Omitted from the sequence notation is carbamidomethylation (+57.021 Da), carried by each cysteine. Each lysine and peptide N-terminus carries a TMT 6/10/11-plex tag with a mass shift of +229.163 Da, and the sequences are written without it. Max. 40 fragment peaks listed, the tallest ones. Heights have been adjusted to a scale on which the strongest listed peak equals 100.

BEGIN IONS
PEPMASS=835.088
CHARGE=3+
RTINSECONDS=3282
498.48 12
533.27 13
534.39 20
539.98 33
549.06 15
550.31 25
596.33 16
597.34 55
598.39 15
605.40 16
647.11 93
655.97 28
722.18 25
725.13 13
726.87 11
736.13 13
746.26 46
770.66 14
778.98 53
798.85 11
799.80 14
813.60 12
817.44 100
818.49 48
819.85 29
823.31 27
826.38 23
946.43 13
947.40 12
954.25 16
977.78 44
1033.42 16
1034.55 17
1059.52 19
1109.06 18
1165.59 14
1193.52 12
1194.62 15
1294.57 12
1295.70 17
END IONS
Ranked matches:
#1 HMVPEDGTLTCSEPGIYVLR - high
Modifications: only the fixed ones
Elemental formula: C106[13C]4H176N27[15N]O34S2
Calculated monoisotopic mass: 2502.2450 Da
Matched intensity: 46%
Bonds covered: 9 of 19
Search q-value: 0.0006
Specificity: one end was not made by the enzyme
What each peak is:
m/z 498.48: b7^2
m/z 533.27: y4-NH3
m/z 550.31: y4
m/z 597.34: b3 or y10^2
m/z 605.40: b9^2
m/z 655.97: b10^2
m/z 726.87: b11-H2O^2
m/z 736.13: b11^2
m/z 817.44: y7
m/z 818.49: y7 isotope
m/z 823.31: b5
m/z 946.43: y8
m/z 954.25: y17^2
m/z 977.78: b16^2
m/z 1033.42: y9
m/z 1193.52: y10
m/z 1294.57: y11

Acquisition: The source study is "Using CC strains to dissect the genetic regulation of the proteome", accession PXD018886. The sample was sourced from Mus musculus. Digestion enzyme: trypsin. Recorded with CID fragmentation (instrument: Orbitrap Fusion Lumos). Low-resolution MS/MS; allow 0.5 m/z on fragment masses.